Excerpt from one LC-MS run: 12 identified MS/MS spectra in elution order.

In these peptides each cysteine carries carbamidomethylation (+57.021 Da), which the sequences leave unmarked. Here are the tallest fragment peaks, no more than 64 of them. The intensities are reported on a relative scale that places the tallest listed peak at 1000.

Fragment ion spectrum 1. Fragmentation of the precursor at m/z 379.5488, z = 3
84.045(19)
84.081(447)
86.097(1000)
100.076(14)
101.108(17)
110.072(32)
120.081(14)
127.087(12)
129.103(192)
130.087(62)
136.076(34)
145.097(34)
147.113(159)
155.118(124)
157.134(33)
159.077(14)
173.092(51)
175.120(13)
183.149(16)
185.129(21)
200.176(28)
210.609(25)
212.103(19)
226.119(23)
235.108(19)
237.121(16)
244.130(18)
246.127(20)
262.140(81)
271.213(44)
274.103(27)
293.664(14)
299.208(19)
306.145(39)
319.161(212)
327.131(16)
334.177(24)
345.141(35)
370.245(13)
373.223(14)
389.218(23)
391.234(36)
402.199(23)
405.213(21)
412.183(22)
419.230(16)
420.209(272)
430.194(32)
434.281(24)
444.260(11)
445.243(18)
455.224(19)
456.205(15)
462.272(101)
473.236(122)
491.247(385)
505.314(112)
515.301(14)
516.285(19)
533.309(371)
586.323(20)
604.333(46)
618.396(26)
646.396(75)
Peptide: KVYAAIATGDK (confidence 99%)
Annotation: imm L/I = 86.097 | imm K-NH3 = 84.081 | y5 = 491.247 | b5 = 533.309 | y4 = 420.209 | y3 = 319.161 | y1-H2O = 129.103 | y1 = 147.113 | y5-H2O = 473.236 | a5 = 505.314 | b4 = 462.272 | y2 = 262.140 | b6 = 646.396 | y1-NH3 = 130.087 | internal-AT = 173.092 | y6 = 604.333 | internal-YAA = 306.145 | b3 = 391.234 | internal-ATGD = 345.141 | imm Y = 136.076 | internal-AT-CO = 145.097 | internal-AI-CO = 157.134 | a2 = 200.176 | internal-TGD = 274.103 | a6 = 618.396 | y4^2+ = 210.609 | a4 = 434.281 | internal-VYA = 334.177 | y4-H2O = 402.199 | internal-AI = 185.129 | internal-VYAA = 405.213 | y5^2+ = 246.127 | y6-H2O = 586.323 | b5-NH3 = 516.285 | internal-YA = 235.108 | b4-NH3 = 445.243 | y2-H2O = 244.130 | a1 = 101.108 | internal-YAAI = 419.230 | y5-H2O^2+ = 237.121 | internal-TG = 159.077 | y6-H2O^2+ = 293.664 | b3-H2O = 373.223 | b5-H2O = 515.301 | b4-H2O = 444.260

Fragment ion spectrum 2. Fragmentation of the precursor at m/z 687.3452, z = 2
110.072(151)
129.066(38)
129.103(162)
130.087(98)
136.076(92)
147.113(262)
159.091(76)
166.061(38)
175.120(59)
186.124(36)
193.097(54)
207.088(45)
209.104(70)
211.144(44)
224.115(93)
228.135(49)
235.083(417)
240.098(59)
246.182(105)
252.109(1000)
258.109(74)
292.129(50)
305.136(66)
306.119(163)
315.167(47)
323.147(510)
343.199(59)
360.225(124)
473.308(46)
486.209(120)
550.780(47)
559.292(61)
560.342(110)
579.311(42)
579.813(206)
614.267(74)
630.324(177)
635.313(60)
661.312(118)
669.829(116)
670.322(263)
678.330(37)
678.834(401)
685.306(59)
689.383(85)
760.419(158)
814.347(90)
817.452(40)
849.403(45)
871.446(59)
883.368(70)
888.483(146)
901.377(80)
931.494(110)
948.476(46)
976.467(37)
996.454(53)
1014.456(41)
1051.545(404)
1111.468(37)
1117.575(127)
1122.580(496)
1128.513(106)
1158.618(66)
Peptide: NHAYQAESLNVK (confidence 99%)
Annotation: b2 = 252.109 | b3 = 323.147 | y10 = 1122.580 | b2-NH3 = 235.083 | y9 = 1051.545 | precursor-NH3^2+ = 678.834 | y1 = 147.113 | y11^2+ = 630.324 | b3-NH3 = 306.119 | y1-H2O = 129.103 | y7 = 760.419 | imm H = 110.072 | y8 = 888.483 | y3 = 360.225 | b4 = 486.209 | y5 = 560.342 | b10 = 1128.513 | y2 = 246.182 | y1-NH3 = 130.087 | a2 = 224.115 | imm Y = 136.076 | b7 = 814.347 | y6 = 689.383 | b8 = 901.377 | b5 = 614.267 | b8-H2O = 883.368 | internal-HA = 209.104 | b3-H2O = 305.136 | y3-NH3 = 343.199 | y8-NH3 = 871.446 | b6 = 685.306 | b9-H2O = 996.454 | internal-YQ = 292.129 | internal-LN = 228.135 | internal-SLN = 315.167 | y4 = 473.308 | b9 = 1014.456 | b10-NH3 = 1111.468 | precursor-H2O^2+ = 678.330

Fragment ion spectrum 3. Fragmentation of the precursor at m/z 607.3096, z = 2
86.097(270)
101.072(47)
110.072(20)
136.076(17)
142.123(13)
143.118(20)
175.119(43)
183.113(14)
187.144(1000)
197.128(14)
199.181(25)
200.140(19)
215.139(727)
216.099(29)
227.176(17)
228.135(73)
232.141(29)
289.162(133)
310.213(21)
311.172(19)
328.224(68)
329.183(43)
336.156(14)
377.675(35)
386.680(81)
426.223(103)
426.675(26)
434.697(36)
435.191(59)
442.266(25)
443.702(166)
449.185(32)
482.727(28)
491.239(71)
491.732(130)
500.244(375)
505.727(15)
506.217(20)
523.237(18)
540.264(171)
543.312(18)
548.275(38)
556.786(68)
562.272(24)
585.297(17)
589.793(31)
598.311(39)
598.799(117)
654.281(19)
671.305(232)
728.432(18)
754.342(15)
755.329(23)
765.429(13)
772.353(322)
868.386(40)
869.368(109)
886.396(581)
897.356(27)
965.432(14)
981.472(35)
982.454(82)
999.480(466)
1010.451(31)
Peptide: TLLNTMNHGGR (confidence 99%)
Annotation: a2 = 187.144 | b2 = 215.139 | y8 = 886.396 | y9 = 999.480 | y9^2+ = 500.244 | y7 = 772.353 | imm L/I = 86.097 | y6 = 671.305 | y5 = 540.264 | y8^2+ = 443.702 | y3 = 289.162 | precursor-NH3^2+ = 598.799 | y8-NH3 = 869.368 | y4 = 426.223 | y7^2+ = 386.680 | internal-LN = 228.135 | y9-H2O^2+ = 491.239 | y10^2+ = 556.786 | b3 = 328.224 | y8-NH3^2+ = 435.191 | y1 = 175.119 | internal-LNT = 329.183 | y8-H2O = 868.386 | y10-NH3^2+ = 548.275 | y8-H2O^2+ = 434.697 | y7-H2O^2+ = 377.675 | y9-H2O = 981.472 | internal-NT = 216.099 | y2 = 232.141 | internal-LL-CO = 199.181 | b4 = 442.266 | y7-NH3 = 755.329 | b3-H2O = 310.213 | imm H = 110.072 | internal-LNT-H2O = 311.172 | internal-LN-CO = 200.140 | y6-NH3 = 654.281 | y5-NH3 = 523.237 | b5 = 543.312 | internal-LL = 227.176 | y7-H2O = 754.342 | y6^2+ = 336.156 | b2-H2O = 197.128

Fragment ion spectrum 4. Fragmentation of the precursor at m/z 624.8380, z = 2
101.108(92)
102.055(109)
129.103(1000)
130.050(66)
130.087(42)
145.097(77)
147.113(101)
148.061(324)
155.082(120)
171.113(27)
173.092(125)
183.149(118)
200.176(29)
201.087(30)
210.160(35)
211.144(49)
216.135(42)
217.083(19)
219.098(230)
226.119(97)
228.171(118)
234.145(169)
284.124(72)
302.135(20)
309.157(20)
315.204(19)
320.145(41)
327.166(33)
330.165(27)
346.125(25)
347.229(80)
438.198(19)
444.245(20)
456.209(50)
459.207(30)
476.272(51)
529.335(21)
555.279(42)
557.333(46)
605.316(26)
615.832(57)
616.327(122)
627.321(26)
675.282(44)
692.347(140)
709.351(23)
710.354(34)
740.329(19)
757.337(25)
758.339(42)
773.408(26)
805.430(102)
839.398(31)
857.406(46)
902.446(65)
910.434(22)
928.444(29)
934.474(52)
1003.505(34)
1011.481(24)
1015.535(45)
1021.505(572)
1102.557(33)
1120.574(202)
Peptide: KVSEISEELSK (confidence 99%)
Annotation: y1-H2O = 129.103 | y9 = 1021.505 | y10 = 1120.574 | y2 = 234.145 | y6 = 692.347 | precursor-NH3^2+ = 616.327 | b2 = 228.171 | imm E = 102.055 | y7 = 805.430 | y1 = 147.113 | a1 = 101.108 | y3 = 347.229 | b8 = 902.446 | precursor-H2O^2+ = 615.832 | y8 = 934.474 | y4 = 476.272 | b2-NH3 = 211.144 | b5 = 557.333 | b9 = 1015.535 | y2-H2O = 216.135 | y1-NH3 = 130.087 | b2-H2O = 210.160 | b10 = 1102.557 | internal-EISE = 459.207 | a2 = 200.176 | internal-SEI = 330.165 | y5 = 605.316 | b7 = 773.408 | internal-SEE = 346.125 | a5 = 529.335 | b4 = 444.245 | b3 = 315.204 | internal-SE = 217.083

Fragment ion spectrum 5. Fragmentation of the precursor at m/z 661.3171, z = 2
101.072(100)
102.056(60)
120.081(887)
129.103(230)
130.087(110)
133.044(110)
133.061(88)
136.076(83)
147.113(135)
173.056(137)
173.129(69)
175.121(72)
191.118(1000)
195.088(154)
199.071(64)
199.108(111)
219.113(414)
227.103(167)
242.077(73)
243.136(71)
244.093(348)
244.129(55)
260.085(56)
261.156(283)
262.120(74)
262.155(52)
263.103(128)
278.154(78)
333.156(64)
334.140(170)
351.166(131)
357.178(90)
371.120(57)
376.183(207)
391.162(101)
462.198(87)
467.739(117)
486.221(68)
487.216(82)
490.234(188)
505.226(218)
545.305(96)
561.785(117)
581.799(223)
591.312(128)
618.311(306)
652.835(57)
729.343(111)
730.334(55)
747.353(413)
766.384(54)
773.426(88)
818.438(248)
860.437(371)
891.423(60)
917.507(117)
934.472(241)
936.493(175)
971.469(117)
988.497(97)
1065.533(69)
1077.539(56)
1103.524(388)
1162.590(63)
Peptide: AFDQLELEDNK (confidence 99%)
Annotation: a2 = 191.118 | imm F = 120.081 | b2 = 219.113 | y6 = 747.353 | y9 = 1103.524 | y7 = 860.437 | internal-DQ = 244.093 | y5 = 618.311 | y2 = 261.156 | y1-H2O = 129.103 | y4 = 505.226 | y3 = 376.183 | b3 = 334.140 | y1 = 147.113 | internal-FD = 263.103 | y8-NH3 = 971.469 | y6-H2O = 729.343 | y1-NH3 = 130.087 | internal-FDQ = 391.162 | imm Q = 101.072 | y8 = 988.497 | internal-DQL = 357.178 | b4 = 462.198 | y4-H2O = 487.216 | internal-LE = 243.136 | internal-DQLE = 486.221 | imm E = 102.056 | y6-NH3 = 730.334 | y2-NH3 = 244.129 | y2 isotope = 262.155

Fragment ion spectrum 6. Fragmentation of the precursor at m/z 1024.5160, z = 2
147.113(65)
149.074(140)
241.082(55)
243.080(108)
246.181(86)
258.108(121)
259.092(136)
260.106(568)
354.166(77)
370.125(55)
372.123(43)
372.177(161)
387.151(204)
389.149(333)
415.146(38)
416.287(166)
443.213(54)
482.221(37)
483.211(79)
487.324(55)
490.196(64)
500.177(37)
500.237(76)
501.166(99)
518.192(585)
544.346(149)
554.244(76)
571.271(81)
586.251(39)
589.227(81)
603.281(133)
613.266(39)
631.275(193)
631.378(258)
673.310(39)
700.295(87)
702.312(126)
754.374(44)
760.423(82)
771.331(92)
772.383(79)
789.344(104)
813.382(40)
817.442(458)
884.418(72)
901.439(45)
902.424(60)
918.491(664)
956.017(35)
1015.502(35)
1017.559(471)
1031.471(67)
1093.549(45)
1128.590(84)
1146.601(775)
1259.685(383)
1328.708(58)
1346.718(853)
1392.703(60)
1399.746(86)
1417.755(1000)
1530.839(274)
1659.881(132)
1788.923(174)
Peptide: MQEEIASLEVTGESGAGLVK (confidence 99%)
Annotation: y15 = 1417.755 | y14 = 1346.718 | y12 = 1146.601 | y10 = 918.491 | b4 = 518.192 | b2 = 260.106 | y11 = 1017.559 | y9 = 817.442 | y13 = 1259.685 | b3 = 389.149 | y16 = 1530.839 | y7 = 631.378 | internal-QEE = 387.151 | b5 = 631.275 | y18 = 1788.923 | y4 = 416.287 | internal-EEI = 372.177 | y6 = 544.346 | internal-EE = 259.092 | a5 = 603.281 | y17 = 1659.881 | b6 = 702.312 | internal-QE = 258.108 | b2-NH3 = 243.080 | b7 = 789.344 | b4-NH3 = 501.166 | b7-H2O = 771.331 | y15-H2O = 1399.746 | y2 = 246.181 | y12-H2O = 1128.590 | y8 = 760.423 | internal-EEI-H2O = 354.166 | internal-QEEI = 500.237 | b8-H2O = 884.418 | b9 = 1031.471 | y1 = 147.113 | a4 = 490.196 | b8 = 902.424 | y14-H2O = 1328.708 | internal-EE-H2O = 241.082 | y5 = 487.324 | internal-EEIA = 443.213 | b3-NH3 = 372.123 | b5-H2O = 613.266 | b4-H2O = 500.177 | precursor-H2O^2+ = 1015.502

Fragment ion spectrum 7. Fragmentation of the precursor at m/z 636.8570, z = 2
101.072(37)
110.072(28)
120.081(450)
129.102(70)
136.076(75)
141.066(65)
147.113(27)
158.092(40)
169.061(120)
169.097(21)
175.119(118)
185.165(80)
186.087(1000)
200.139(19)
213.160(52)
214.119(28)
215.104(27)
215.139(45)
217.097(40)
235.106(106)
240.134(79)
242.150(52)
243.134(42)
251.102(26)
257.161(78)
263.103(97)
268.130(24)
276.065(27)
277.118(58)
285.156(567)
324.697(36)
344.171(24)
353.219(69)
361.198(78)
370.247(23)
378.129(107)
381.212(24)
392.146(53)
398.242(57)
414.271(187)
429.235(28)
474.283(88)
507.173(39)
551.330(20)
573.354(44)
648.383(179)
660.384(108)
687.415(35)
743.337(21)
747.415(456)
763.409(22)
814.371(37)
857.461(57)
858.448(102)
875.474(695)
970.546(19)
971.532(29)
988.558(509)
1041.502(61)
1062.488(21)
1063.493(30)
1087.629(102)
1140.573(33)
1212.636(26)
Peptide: ANVLQSSVLWR (confidence 99%)
Annotation: b2 = 186.087 | y7 = 875.474 | b3 = 285.156 | y8 = 988.558 | y6 = 747.415 | b2-NH3 = 169.061 | y1 = 175.119 | y5 = 660.384 | y7-NH3 = 858.448 | y9 = 1087.629 | y3 = 474.283 | internal-VL-CO = 185.165 | y2 = 361.198 | a3 = 257.161 | y7-H2O = 857.461 | b4 = 398.242 | internal-LQ = 242.150 | internal-VL = 213.160 | y4 = 573.354 | a2 = 158.092 | imm Q = 101.072 | y8-NH3 = 971.532 | y7-H2O^2+ = 429.235 | internal-NV = 214.119 | b3-NH3 = 268.130 | y2-NH3 = 344.171 | b4-NH3 = 381.212 | a4 = 370.247 | y8-H2O = 970.546
Probably co-isolated: FDDFEIVDYDPHPGIK (3+), giving y1 = 147.113 | b2 = 263.103 | b3 = 378.129 | y4 = 414.271 | y5 = 551.330 | y6 = 648.383 | y7 = 763.409 | y9 = 1041.502 | y10 = 1140.573

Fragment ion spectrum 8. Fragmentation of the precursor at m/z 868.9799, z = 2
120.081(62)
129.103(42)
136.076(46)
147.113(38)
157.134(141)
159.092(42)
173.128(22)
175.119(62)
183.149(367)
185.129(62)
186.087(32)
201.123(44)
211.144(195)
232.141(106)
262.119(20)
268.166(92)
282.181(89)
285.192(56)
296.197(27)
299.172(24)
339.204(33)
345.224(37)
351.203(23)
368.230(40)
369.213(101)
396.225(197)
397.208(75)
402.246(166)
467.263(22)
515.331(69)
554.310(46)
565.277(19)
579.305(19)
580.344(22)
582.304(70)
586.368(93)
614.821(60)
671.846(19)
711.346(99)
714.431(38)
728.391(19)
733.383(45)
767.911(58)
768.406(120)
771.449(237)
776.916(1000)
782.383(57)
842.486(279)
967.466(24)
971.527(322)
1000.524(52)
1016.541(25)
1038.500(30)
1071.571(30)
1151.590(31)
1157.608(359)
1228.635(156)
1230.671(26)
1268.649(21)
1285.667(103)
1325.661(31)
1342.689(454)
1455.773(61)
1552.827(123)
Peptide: AIPIGQWEAGQALGLGR (confidence 99%)
Annotation: y15^2+ = 776.916 | y13 = 1342.689 | internal-IP-CO = 183.149 | y11 = 1157.608 | y10 = 971.527 | y9 = 842.486 | y8 = 771.449 | internal-PIGQ = 396.225 | internal-IP = 211.144 | y4 = 402.246 | a2 = 157.134 | y15 = 1552.827 | y15-NH3^2+ = 768.406 | y2 = 232.141 | y12 = 1285.667 | internal-PIGQWE = 711.346 | y6 = 586.368 | internal-PIG = 268.166 | b3 = 282.181 | internal-PIGQW = 582.304 | y5 = 515.331 | y1 = 175.119 | b2 = 185.129 | y14 = 1455.773 | y15-H2O^2+ = 767.911 | imm W = 159.092 | y7 = 714.431 | y3 = 345.224 | internal-GQ = 186.087 | b11 = 1151.590 | y13-NH3 = 1325.661 | internal-IGQ = 299.172 | b6 = 580.344 | y12-NH3 = 1268.649 | y11^2+ = 579.305 | y14^2+ = 728.391 | y13^2+ = 671.846

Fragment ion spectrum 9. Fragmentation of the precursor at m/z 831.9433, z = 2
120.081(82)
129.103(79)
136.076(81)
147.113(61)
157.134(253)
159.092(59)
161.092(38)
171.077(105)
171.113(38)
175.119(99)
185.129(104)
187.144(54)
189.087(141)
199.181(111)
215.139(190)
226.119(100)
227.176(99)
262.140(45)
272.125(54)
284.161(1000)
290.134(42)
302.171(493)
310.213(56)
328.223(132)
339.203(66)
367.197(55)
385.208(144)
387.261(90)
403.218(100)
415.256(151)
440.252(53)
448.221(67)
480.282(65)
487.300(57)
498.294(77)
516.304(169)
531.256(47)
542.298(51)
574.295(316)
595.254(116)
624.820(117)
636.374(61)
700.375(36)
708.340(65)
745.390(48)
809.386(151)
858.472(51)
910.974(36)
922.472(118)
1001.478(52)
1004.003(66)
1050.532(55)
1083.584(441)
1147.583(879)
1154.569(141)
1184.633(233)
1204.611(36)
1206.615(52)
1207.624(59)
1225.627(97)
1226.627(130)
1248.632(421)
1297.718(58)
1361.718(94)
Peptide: STLITPQLTLM(ox)WDK (confidence 99%)
Annotation: b3-H2O = 284.161 | y9 = 1147.583 | b3 = 302.171 | y9-CH4SO = 1083.584 | y10 = 1248.632 | y9^2+ = 574.295 | y10-CH4SO = 1184.633 | internal-TL = 215.139 | b5 = 516.304 | b4 = 415.256 | y6 = 809.386 | b2 = 189.087 | internal-TLI = 328.223 | y7 = 922.472 | y10^2+ = 624.820 | y4 = 595.254 | internal-LI-CO = 199.181 | b2-H2O = 171.077 | internal-PQ = 226.119 | internal-LI = 227.176 | y11 = 1361.718 | a4 = 387.261 | y1-H2O = 129.103 | b5-H2O = 498.294 | y3 = 448.221 | internal-PQL = 339.203 | y5 = 708.340 | y1 = 147.113 | imm W = 159.092 | y11-CH4SO = 1297.718 | internal-TLI-H2O = 310.213 | y8 = 1050.532 | internal-TL-CO = 187.144 | internal-ITPQ = 440.252 | y7-CH4SO = 858.472 | y9-CH4SO^2+ = 542.298 | y6-CH4SO = 745.390 | y4-CH4SO = 531.256 | y2 = 262.140 | a2 = 161.092 | internal-PQLTLM(ox) = 700.375

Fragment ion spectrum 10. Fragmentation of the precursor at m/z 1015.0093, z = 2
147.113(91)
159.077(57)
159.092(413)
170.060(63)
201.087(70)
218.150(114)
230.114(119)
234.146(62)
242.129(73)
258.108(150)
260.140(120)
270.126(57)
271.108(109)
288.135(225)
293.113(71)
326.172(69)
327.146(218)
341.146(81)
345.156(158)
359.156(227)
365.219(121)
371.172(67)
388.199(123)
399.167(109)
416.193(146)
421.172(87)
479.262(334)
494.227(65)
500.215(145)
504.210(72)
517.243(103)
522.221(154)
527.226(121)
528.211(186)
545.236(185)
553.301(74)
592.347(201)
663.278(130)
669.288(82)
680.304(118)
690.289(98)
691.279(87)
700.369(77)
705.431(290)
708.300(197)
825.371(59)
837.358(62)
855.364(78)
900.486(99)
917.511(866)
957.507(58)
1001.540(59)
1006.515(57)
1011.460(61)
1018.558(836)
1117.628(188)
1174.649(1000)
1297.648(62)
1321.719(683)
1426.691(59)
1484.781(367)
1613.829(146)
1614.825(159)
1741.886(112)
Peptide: WTGAEYFGVTPDLLNFAK (confidence 99%)
Annotation: y11 = 1174.649 | y8 = 917.511 | y9 = 1018.558 | y12 = 1321.719 | imm W = 159.092 | y13 = 1484.781 | y4 = 479.262 | y6 = 705.431 | internal-TGAE = 359.156 | b2 = 288.135 | b3-H2O = 327.146 | y5 = 592.347 | b6 = 708.300 | y10 = 1117.628 | b5 = 545.236 | y14 isotope = 1614.825 | b3 = 345.156 | internal-GAE = 258.108 | b4 = 416.193 | y14 = 1613.829 | a4 = 388.199 | b5-H2O = 527.226 | y3 = 365.219 | a2 = 260.140 | internal-TGA = 230.114 | a6 = 680.304 | y2 = 218.150 | y16 = 1741.886 | a5 = 517.243 | y8-NH3 = 900.486 | b6-H2O = 690.289 | y1 = 147.113 | internal-GAEY = 421.172 | b7 = 855.364 | internal-PDLLNF = 700.369 | internal-PDLLN = 553.301 | internal-EY = 293.113 | internal-AE = 201.087 | internal-PDL = 326.172 | b7-H2O = 837.358 | b9 = 1011.460 | y9-NH3 = 1001.540 | internal-TG = 159.077 | b2-H2O = 270.126

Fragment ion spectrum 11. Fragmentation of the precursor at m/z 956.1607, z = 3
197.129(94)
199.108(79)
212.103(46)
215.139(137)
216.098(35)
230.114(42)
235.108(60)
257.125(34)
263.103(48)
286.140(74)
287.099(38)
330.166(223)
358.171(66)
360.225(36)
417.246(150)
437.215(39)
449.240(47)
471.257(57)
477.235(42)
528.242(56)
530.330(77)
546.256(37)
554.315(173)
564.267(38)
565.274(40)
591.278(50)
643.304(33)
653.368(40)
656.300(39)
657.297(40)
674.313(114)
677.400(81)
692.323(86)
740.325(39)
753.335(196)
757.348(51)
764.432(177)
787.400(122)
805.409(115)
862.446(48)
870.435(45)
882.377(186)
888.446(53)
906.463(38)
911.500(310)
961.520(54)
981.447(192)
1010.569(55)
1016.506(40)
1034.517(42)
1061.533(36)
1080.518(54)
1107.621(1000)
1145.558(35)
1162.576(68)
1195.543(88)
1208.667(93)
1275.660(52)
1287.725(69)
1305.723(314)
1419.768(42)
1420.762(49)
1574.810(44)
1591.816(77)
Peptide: TIDFSQLTQQLGDNPTPVFSFLGNVK (confidence 99%)
Annotation: y10 = 1107.621 | y12 = 1305.723 | y8 = 911.500 | b3 = 330.166 | y7 = 764.432 | y10^2+ = 554.315 | y4 = 417.246 | b2 = 215.139 | b7-H2O = 787.400 | b7 = 805.409 | b6-H2O = 674.313 | b2-H2O = 197.129 | y11 = 1208.667 | b6 = 692.323 | y6 = 677.400 | internal-PT = 199.108 | y15 = 1591.816 | y5 = 530.330 | b10 = 1162.576 | internal-TQQ = 358.171 | internal-FS = 235.108 | internal-QLTQ = 471.257 | y9 = 1010.569 | b8-H2O = 888.446 | b11 = 1275.660 | y13 isotope = 1420.762 | internal-DF = 263.103 | a4 = 449.240 | internal-NP = 212.103 | internal-TQ = 230.114 | b9 = 1034.517 | b4 = 477.235 | y13 = 1419.768 | b9-H2O = 1016.506 | y12^2+ = 653.368 | b8 = 906.463 | b5 = 564.267 | internal-GDN = 287.099 | b5-H2O = 546.256 | y3 = 360.225 | internal-SQ = 216.098 | b10-NH3 = 1145.558 | internal-QQ = 257.125
Probably co-isolated: EGVITVEEGTGLEDELDVVEGMQFDR (3+), giving b3 = 286.140 | y3 = 437.215 | y4 = 565.274 | y6 = 753.335 | y7 = 882.377 | y8 = 981.447 | y9 = 1080.518 | y10 = 1195.543

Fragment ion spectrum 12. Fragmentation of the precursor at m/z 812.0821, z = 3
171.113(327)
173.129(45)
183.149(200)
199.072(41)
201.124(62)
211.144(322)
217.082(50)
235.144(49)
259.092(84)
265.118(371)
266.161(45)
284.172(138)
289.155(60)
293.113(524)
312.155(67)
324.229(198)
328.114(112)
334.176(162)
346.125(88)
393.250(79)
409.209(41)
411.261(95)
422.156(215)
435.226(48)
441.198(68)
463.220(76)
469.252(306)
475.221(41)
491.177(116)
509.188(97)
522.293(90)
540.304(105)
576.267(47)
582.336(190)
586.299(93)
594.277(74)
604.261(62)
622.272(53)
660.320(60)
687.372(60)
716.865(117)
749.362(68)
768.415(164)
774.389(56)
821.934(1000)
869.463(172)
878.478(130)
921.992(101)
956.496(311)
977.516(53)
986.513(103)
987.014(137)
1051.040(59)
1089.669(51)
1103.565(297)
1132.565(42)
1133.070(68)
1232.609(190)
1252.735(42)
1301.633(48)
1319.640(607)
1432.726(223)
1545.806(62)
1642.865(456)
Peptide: AVYEESLPLLSEFSTWLGQHK (confidence 99%)
Annotation: y14^2+ = 821.934 | y11 = 1319.640 | internal-YE = 293.113 | y14 = 1642.865 | internal-YE-CO = 265.118 | b2 = 171.113 | internal-LP = 211.144 | y8 = 956.496 | y4 = 469.252 | y9 = 1103.565 | y12 = 1432.726 | internal-YEE = 422.156 | internal-LP-CO = 183.149 | internal-LPL = 324.229 | y10 = 1232.609 | y5 = 582.336 | y7 = 869.463 | y6 = 768.415 | b3 = 334.176 | y2 = 284.172 | y17^2+ isotope = 987.014 | y15^2+ = 878.478 | y12^2+ = 716.865 | internal-EES-H2O = 328.114 | internal-PLLSE = 540.304 | y17^2+ = 986.513 | y16^2+ = 921.992 | internal-YEES = 509.188 | internal-SLPL = 411.261 | internal-EES = 346.125 | internal-EE = 259.092 | b4 = 463.220 | y19^2+ isotope = 1133.070 | internal-SL = 201.124 | y13 = 1545.806 | y11^2+ = 660.320 | internal-PLLSEF = 687.372 | y18^2+ = 1051.040 | y17-H2O^2+ = 977.516 | internal-ES = 217.082 | y11-H2O = 1301.633 | a4 = 435.226 | y2-H2O = 266.161 | internal-SL-CO = 173.129 | y19^2+ = 1132.565 | internal-ES-H2O = 199.072

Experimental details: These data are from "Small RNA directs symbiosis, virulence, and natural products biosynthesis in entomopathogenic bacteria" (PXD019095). The sample was obtained from Photorhabdus laumondii. Peptides were produced with trypsin as the protease. Instrument for these spectra: Q Exactive.